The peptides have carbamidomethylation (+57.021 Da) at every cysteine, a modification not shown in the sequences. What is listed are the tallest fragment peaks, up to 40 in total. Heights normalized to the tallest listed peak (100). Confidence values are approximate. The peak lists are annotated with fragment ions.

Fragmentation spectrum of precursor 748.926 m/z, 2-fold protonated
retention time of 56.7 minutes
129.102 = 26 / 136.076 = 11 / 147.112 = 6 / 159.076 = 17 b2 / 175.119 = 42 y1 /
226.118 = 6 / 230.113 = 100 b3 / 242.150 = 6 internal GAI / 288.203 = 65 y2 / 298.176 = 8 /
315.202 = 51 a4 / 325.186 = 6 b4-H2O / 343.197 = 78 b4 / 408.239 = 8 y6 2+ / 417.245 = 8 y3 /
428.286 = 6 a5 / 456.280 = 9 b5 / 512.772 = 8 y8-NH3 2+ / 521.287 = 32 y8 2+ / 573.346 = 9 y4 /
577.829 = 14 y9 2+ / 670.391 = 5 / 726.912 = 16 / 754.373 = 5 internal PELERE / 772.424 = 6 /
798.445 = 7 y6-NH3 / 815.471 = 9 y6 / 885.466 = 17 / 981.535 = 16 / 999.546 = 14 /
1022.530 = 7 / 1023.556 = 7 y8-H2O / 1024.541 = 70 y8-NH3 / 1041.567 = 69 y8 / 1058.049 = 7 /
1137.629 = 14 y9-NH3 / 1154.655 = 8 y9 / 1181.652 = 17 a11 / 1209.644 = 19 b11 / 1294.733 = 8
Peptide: TGAIIPELEREIR
Est. probability: 0.99
Modified residues: none | Chemical formula: C65H113N19O21 | Calculated mass: 1495.8358 Da | Explained intensity: 82% | Bond coverage: 9 of 12 | Source protein: 5'-nucleotidase domain-containing protein 2 (NT5DC2, Q9H857) | Location: 375-387 | Taxon: Homo sapiens | Order taken from the database: T1-G2, P6-E7, L8-E9

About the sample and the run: Sampled organism(s): Homo sapiens. Conditions of this sample: clinical group: histologically normal; time: fetal; material: ovary; extract: basic reversed-phase peptide fractionation; method: basic reversed-phase fractionation, LTQ Orbitrap Elite; fraction: 06. The proteins had been digested by trypsin. The fragments were produced by HCD.